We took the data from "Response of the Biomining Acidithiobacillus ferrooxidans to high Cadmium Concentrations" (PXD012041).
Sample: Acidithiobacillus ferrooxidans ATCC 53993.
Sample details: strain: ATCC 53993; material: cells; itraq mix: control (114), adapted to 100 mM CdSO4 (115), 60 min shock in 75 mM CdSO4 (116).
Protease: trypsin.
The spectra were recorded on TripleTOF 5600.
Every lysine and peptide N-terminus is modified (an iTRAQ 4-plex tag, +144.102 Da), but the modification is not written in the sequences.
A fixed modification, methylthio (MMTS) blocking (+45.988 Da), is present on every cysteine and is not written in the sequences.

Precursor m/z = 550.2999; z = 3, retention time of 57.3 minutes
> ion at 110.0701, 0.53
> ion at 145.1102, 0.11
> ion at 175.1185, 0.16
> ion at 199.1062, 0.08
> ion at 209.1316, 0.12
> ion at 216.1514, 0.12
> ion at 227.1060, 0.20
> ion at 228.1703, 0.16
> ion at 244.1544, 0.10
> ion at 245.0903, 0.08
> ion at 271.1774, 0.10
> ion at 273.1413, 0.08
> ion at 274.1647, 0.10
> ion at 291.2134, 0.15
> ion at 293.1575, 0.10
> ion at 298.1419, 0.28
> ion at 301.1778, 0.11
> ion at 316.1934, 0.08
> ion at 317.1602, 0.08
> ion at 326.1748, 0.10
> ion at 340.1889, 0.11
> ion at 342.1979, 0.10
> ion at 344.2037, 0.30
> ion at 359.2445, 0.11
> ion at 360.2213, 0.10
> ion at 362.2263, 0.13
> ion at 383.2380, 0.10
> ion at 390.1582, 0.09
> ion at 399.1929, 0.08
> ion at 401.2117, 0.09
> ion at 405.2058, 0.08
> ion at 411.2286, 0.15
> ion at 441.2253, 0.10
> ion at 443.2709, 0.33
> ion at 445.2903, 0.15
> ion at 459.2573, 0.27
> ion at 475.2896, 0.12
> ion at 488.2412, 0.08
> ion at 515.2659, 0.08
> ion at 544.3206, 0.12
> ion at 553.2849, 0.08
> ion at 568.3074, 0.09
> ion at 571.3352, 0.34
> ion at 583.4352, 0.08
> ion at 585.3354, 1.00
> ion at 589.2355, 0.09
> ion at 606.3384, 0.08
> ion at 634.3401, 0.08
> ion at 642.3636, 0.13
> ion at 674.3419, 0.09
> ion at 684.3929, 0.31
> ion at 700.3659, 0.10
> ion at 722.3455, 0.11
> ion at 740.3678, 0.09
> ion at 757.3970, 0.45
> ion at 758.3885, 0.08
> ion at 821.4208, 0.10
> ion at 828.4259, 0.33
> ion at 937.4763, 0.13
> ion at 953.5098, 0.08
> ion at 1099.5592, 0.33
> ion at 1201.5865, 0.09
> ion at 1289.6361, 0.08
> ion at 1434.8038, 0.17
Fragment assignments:
m/z 175.1185: y1 +R
m/z 359.2445: y3 +AI
m/z 585.3354: y5 +PE
m/z 684.3929: y6 +V
m/z 411.2286: y7++ +H
m/z 344.2037: b2 +AQ
m/z 443.2709: b3 +V
m/z 571.3352: b4 +Q
m/z 642.3636: b5 +A
m/z 757.3970: b6 +D
m/z 828.4259: b7 +A
m/z 271.1774: y2-NH3
m/z 568.3074: y5-NH3
m/z 740.3678: b6-NH3
m/z 110.0701: imm. H
m/z 145.1102: whole tag
Rank 1: AQVQADAHVPEAIR
Estimated confidence: almost certain, 99%
Explained intensity: 45%
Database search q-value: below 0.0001
Protein's organism: Acidithiobacillus ferrooxidans
Observed mass: 1647.878 Da